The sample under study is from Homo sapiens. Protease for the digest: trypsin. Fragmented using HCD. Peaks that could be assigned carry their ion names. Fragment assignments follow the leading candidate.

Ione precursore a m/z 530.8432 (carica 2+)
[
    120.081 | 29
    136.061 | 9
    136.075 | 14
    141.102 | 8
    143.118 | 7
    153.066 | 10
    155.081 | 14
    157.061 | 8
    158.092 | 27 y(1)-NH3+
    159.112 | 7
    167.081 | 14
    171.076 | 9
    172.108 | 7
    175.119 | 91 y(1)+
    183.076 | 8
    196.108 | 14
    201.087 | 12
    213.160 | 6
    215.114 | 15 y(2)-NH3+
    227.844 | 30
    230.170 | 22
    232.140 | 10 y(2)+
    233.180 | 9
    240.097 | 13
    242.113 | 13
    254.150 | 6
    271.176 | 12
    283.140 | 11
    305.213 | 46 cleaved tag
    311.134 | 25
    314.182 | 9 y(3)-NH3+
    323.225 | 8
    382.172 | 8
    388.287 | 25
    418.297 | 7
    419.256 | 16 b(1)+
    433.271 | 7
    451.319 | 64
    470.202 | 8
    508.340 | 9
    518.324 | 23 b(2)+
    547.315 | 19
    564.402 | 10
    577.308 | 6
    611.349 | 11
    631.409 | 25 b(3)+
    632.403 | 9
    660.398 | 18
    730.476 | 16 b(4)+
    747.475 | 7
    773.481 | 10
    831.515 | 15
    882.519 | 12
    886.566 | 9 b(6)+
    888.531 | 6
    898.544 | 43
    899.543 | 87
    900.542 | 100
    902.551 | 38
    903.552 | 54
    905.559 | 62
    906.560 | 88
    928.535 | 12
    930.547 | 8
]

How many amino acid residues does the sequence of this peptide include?
The peptide has 7 residues.

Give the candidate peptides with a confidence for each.
[TMTpro]-NVLVVGR, confident

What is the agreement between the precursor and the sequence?
The calculated m/z comes out at 530.8435, for an error of -0.6 ppm.

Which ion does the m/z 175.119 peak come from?
For m/z 175.119, the assignment is y(1)+: the last residue (R), charge 1+.